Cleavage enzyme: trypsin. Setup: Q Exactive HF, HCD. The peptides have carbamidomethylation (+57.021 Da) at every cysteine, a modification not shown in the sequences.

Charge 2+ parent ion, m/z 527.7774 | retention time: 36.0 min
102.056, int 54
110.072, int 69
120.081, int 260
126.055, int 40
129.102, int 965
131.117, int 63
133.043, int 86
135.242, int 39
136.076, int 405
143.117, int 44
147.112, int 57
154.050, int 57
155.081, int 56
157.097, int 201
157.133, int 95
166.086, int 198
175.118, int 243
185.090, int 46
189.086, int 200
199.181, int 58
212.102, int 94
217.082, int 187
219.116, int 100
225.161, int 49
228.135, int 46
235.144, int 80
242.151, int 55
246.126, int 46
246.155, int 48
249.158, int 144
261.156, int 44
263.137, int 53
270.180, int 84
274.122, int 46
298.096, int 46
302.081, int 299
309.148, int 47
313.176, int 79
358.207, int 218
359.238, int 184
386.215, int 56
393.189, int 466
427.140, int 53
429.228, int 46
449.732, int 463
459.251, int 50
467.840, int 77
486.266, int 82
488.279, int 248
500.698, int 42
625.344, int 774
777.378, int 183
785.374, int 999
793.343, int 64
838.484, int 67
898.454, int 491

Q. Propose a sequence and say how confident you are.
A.
- GVICHELAR (99%)

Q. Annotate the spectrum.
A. 175.118: y1, 246.155: y2, 359.238: y3, 488.279: y4, 625.344: y5, 313.176: y5 2+, 785.374: y6, 393.189: y6 2+, 898.454: y7, 449.732: y7 2+, 157.097: b2, 270.180: b3, 129.102: a2, 246.126: internal IC-CO, 274.122: internal IC, 298.096: internal CH, 427.140: internal CHE, 102.056: imm(E), 110.072: imm(H), 133.043: imm(C(cam))